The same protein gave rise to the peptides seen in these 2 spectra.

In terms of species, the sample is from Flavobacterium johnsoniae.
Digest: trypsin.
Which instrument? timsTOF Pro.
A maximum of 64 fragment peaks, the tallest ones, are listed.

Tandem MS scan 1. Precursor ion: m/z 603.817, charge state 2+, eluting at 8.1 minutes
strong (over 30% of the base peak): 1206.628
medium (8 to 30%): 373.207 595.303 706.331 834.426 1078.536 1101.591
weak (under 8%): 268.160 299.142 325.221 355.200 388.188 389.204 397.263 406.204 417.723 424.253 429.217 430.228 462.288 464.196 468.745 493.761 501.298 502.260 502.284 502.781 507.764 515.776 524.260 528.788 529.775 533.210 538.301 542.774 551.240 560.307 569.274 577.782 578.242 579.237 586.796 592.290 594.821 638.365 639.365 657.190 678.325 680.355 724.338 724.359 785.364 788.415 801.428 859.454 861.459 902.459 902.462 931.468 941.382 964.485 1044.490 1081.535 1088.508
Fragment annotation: 373.207 is y4, 501.298 is y5 +K, 638.365 is y6 +H, 801.428 is y7 +Y, 964.485 is y8 +Y, 1078.536 is y9 +N, 406.204 is b3 +KNY, 569.274 is b4 +Y, 706.331 is b5 +H, 834.426 is b6 +K, 417.723 is b6++, 931.468 is b7 +P, 515.776 is b8++ +V, 1101.591 is b9 +A, 355.200 is y4-H2O, 542.774 is b9-NH3++, 594.821 is precursor-H2O++, 595.303 is precursor-NH3++, 1206.628 is precursor, 325.221 is internal KPV, 464.196 is internal YYH, 592.290 is internal YYHK
Ranking:
#1 KNYYHKPVAS, probability 99%

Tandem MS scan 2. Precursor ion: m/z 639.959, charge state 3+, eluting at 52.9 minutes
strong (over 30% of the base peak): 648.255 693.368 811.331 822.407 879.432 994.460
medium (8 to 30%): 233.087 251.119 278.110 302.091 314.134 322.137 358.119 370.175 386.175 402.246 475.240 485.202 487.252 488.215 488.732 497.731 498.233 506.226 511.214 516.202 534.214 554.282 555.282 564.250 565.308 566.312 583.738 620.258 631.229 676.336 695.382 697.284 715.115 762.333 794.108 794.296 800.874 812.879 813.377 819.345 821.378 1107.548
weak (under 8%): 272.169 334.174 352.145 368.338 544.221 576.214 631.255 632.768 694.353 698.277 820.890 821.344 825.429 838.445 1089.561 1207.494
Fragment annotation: 402.246 is y3 +NIR, 565.308 is y4 +Y, 693.368 is y5 +Q, 822.407 is y6 +E, 879.432 is y7 +G, 994.460 is y8 +N(+0.98), 497.731 is y8++, 1107.548 is y9 +L, 554.282 is y9++, 820.890 is y14++, 278.110 is b2 +YN, 648.255 is b6, 811.331 is b7 +Y, 676.336 is y5-NH3, 488.732 is y8-H2O++, 631.229 is b6-NH3, 794.296 is b7-NH3, 1207.494 is b11-H2O, 314.134 is internal PDT, 322.137 is internal TGY, 334.174 is internal GYL, 498.233 is y8++ 13C
Ranking:
#1 YNPDTGYLN(+0.98)GEQYNIR, probability 99%

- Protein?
  TonB-dependent Receptor Plug Domain (SAMN05444388_10978, A0A1M5S0F2).

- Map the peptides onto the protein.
  YNPDTGYLNGEQYNIR (346-361), KNYYHKPVAS (362-371).

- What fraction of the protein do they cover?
  Of the 942 residues in the protein, the peptides cover 26, or 3%.